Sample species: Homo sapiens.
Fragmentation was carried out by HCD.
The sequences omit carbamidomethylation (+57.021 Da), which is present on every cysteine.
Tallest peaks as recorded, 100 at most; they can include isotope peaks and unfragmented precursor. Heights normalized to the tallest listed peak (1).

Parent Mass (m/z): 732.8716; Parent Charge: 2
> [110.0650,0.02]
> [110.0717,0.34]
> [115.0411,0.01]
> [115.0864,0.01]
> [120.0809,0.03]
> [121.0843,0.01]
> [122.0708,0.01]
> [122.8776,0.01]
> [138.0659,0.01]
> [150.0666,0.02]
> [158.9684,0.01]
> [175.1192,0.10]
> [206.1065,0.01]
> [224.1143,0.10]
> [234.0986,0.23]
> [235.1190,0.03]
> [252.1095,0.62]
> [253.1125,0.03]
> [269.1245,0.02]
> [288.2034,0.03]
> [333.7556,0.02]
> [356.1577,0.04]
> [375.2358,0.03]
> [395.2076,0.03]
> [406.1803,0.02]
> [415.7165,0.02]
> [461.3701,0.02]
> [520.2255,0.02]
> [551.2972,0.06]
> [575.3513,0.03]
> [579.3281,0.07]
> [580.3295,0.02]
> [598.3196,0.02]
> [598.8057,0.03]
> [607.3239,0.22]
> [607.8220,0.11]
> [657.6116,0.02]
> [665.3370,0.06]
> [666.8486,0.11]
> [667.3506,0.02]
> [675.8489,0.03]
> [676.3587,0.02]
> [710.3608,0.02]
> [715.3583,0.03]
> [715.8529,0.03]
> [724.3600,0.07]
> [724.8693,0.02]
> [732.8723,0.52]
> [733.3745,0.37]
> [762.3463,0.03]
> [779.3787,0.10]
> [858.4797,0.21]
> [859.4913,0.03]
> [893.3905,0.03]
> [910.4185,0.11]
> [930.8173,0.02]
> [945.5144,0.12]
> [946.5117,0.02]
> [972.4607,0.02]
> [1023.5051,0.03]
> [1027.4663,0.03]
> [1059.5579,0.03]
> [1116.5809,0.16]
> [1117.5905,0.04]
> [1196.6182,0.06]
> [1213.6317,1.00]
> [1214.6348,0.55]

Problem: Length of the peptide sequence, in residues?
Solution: Its length is 14 residues.

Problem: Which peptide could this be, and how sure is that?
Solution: GGHPGNSPWTVSLR, 99%

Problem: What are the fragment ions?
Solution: 1213.6317 = y11 | 252.1095 = b3 | 1214.6348 = y11 M+1 | 732.8723 = precursor^2 | 733.3745 = precursor^2 M+1 | 110.0717 = immonium H | 234.0986 = b3-18 | 607.3239 = y11^2 | 858.4797 = y7 | 1116.5809 = y10 | 945.5144 = y8 | 666.8486 = y12-18^2 | 607.8220 = y11^2 M+1 | 175.1192 = y1 | 224.1143 = a3 | 724.3600 = precursor-17^2 | 1117.5905 = y10 M+1 | 356.1577 = int(PGNS) | 375.2358 = y3 | 575.3513 = y5 | 1059.5579 = y9 | 598.8057 = y11-17^2 | 235.1190 = int(HP) | 253.1125 = b3 M+1 | 288.2034 = y2 | 675.8489 = y12^2 | 598.3196 = y11-18^2 | 269.1245 = int(PGN) | 406.1803 = b5 | 946.5117 = y8 M+1 | 667.3506 = y12-18^2 M+1 | 520.2255 = b6

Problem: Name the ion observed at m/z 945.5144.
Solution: m/z 945.5144 is identified as y8, representing the last 8 residues (SPWTVSLR), charge 1+.

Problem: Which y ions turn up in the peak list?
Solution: y1, y2, y3, y5, y7, y8, y9, y10, y11 and y12.

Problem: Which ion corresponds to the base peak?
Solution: That peak, m/z 1213.6317, is y11: the last 11 residues (PGNSPWTVSLR), charge 1+.